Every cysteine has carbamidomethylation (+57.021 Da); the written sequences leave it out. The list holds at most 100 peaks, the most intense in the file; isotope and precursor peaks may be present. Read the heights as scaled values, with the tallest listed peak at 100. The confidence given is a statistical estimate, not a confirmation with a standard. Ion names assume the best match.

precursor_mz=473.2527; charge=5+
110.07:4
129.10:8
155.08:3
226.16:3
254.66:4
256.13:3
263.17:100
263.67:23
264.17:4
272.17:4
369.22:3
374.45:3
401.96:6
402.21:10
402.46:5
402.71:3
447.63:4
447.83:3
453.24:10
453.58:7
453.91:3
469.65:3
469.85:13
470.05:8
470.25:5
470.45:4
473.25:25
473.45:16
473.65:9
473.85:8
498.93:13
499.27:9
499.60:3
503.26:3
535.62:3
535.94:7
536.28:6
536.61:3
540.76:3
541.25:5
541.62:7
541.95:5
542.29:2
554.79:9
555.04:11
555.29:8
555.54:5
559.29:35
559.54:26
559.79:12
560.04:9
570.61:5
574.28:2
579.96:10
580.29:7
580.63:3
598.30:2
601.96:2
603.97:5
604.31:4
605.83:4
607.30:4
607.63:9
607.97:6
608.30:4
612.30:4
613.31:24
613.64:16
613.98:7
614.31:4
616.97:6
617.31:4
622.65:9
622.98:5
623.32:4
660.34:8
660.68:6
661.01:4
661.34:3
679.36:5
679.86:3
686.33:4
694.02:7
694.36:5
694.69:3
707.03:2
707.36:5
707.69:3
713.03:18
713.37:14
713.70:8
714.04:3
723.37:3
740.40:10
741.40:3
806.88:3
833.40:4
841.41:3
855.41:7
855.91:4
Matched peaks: y2 +PR at 272.17 | y4^2 +PR at 263.17 | y10^2 at 605.83 | y11^2 +F at 679.36 | y11^3 at 453.24 | y12^3 +H at 498.93 | y13^3 +Q at 541.62 | y14^3 +D at 579.96 | y15^3 +Q at 622.65 | y16^3 +L at 660.34 | y17^3 +T at 694.02 | y18^3 +G at 713.03 | y19^5 +P at 447.63 | b2 +KP at 226.16 | b7 at 740.40 | b9^2 +QH at 503.26 | b16^3 at 613.31 | y4-17^2 at 254.66 | b7-17 at 723.37 | prec-18^5 at 469.65 | prec-17^5 at 469.85 | prec^5 at 473.25 | int. PG at 155.08 | int. PGT at 256.13 | int. QANR at 470.25 | int. PGTLQD at 612.30 | immonium H at 110.07 | y4^2 iso1 at 263.67 | y4^2 iso2 at 264.17 | y19^5 iso1 at 447.83 | y11^3 iso1 at 453.58 | y11^3 iso2 at 453.91 | prec-17^5 iso1 at 470.05 | prec^5 iso1 at 473.45 | prec^5 iso2 at 473.65 | prec^5 iso3 at 473.85 | y12^3 iso1 at 499.27 | y12^3 iso2 at 499.60 | y13^3 iso1 at 541.95 | y13^3 iso2 at 542.29 | y14^3 iso1 at 580.29 | y14^3 iso2 at 580.63 | b16^3 iso1 at 613.64 | b16^3 iso2 at 613.98 | b16^3 iso3 at 614.31 | y15^3 iso1 at 622.98 | y15^3 iso2 at 623.32 | y16^3 iso1 at 660.68 | y16^3 iso2 at 661.01 | y16^3 iso3 at 661.34 | y11^2 iso1 at 679.86 | y17^3 iso1 at 694.36 | y17^3 iso2 at 694.69 | y18^3 iso1 at 713.37 | y18^3 iso2 at 713.70 | y18^3 iso3 at 714.04 | b7 iso1 at 741.40
Proposed peptides:
#1 KPGTLQDQHFSQANREPRPR - 99%
Molecular formula: C100H160N36O31 | Theoretical neutral mass: 2361.2050 Da | Mass error: +9.3 ppm | Intensity explained: 65% | Backbone bonds with an ion: 12 of 19 | Protein match: Taperin (TPRN, Q4KMQ1) | Location: 508-527 | Precursor neutral mass: 2361.227 Da | Residues the ladder does not order: S11-E16, P17-R18, P19-R20

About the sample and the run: Sample species: Homo sapiens. The proteins had been digested by trypsin. Fragmentation was carried out by HCD.